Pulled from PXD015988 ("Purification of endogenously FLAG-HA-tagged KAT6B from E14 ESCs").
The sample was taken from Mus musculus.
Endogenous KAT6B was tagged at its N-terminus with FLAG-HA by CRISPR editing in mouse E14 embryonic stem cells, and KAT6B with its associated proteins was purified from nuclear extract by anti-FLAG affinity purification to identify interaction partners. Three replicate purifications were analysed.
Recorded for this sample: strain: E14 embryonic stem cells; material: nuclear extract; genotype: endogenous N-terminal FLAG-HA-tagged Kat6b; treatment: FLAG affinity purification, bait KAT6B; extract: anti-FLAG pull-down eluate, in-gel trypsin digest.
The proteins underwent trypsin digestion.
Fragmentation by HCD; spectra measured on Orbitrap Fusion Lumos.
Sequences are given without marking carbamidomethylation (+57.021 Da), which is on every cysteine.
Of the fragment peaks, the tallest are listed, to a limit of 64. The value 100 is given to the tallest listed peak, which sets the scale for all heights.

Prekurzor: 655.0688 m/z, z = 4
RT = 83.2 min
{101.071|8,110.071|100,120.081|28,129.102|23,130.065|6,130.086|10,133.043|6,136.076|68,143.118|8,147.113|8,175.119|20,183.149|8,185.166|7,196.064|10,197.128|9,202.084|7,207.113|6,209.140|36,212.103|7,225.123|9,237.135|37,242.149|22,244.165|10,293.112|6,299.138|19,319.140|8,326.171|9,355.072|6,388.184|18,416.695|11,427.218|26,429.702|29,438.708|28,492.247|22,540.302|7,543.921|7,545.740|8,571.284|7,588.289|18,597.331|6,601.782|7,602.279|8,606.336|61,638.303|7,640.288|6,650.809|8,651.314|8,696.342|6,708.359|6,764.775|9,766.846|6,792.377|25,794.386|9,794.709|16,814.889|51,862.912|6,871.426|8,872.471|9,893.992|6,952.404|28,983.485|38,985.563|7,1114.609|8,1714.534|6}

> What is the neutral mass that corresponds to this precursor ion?
M = (m/z − 1.00728) × 4 = 2616.246 Da.

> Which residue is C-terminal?
R, arginine.

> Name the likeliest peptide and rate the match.
HVWSQHTLPITDLHCGFGGPMAR
Confidence in the match: 99%
Competing matches: n/a

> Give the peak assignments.
mz,ion
101.07,imm Q
110.07,imm H
120.08,imm F
133.04,imm C(cam)
175.12,y1
209.14,a2
212.10,internal GGP
237.14,b2
319.14,internal GFGG
388.18,b6²⁺
427.22,internal PITD
429.70,b7-H2O²⁺
438.71,b7²⁺
540.30,internal PITDL
588.29,y6
601.78,y11²⁺
602.28,y11²⁺ M+1
638.30,b5
650.81,precursor-NH3⁴⁺
696.34,b18³⁺
708.36,b12²⁺
792.38,y8
794.39,y21³⁺
814.89,y15²⁺
862.91,y16-NH3²⁺
871.43,y16²⁺
952.40,y9